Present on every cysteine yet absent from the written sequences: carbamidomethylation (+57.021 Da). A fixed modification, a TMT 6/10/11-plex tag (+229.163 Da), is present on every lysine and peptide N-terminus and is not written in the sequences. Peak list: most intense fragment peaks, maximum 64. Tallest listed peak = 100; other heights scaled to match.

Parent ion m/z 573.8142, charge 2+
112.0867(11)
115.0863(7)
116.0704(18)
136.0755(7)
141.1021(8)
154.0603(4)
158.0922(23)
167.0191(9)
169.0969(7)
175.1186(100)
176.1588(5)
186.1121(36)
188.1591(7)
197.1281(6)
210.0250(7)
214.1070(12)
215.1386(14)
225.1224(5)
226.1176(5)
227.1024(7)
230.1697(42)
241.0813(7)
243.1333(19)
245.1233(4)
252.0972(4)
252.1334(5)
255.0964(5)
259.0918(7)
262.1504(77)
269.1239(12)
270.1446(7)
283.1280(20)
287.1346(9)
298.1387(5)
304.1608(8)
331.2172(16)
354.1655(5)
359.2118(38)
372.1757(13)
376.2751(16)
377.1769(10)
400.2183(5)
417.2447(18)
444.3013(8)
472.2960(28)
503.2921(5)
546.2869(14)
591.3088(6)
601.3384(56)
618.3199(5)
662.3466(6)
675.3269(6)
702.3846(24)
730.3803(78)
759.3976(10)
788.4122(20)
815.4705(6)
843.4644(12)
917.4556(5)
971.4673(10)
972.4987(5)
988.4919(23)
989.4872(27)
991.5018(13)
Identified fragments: 175.1186 y1 +R; 304.1608 y2 +E; 417.2447 y3 +L; 546.2869 y4 +E; 675.3269 y5 +E; 788.4122 y6 +L; 359.2118 b1 +E; 472.2960 b2 +L; 601.3384 b3 +E; 730.3803 b4 +E; 843.4644 b5 +L; 972.4987 b6 +E; 158.0922 y1-NH3; 287.1346 y2-NH3; 400.2183 y3-NH3; 331.2172 a1; 444.3013 a2; 702.3846 a4; 815.4705 a5; 215.1386 int(LE-CO); 225.1224 int(LE-H2O); 241.0813 int(EE-H2O); 243.1333 int(LE); 259.0918 int(EE); 354.1655 int(LEE-H2O); 372.1757 int(LEE); 112.0867 imm. R-NH3; 230.1697 tag ion
Sequences that fit:
  ELEELER (55%)
  EIEELER (40%)
The I/L forms fit the peaks equally well.
Observed mass: 1145.614 Da

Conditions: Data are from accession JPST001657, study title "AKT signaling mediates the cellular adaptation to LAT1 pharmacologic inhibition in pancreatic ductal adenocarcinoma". The sample analysed here came from Homo sapiens. Experimental condition: strain: MIA PaCa-2; material: cells. Enzyme used for proteolysis: trypsin. MS instrument: Q Exactive.